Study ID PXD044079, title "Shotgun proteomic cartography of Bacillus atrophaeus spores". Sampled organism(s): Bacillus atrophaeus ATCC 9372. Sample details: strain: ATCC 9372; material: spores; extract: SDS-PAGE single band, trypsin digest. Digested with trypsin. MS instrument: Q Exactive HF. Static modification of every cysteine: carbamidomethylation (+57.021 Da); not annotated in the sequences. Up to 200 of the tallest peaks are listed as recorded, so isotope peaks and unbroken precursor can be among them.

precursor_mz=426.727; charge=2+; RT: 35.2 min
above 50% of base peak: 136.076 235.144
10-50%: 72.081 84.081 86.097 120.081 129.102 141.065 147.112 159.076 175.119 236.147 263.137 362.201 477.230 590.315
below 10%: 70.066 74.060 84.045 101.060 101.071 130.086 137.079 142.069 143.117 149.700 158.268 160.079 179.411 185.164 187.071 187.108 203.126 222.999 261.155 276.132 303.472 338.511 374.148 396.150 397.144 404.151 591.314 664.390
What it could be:
1. YVIDTNK | near certain
Elemental formula: C38H61N9O13; Theoretical neutral mass: 851.4389 Da; Intensity explained: 67%; Source protein: Knr4/Smi1-like domain-containing protein (BATR1942_08120, A0ABM5LY12)
Assigned peaks: Imm-V at 72.081; Imm-T at 74.060; Imm-K-NH3 at 84.081; Imm-L/I at 86.097; y1-H2O at 129.102; y1-NH3 at 130.086; Imm-Y at 136.076; Imm-Y 13C at 137.079; y1 at 147.112; a2 at 235.144; a2 13C at 236.147; y2 at 261.155; b2 at 263.137; y3 at 362.201; y4 at 477.230; y5 at 590.315; y5 13C at 591.314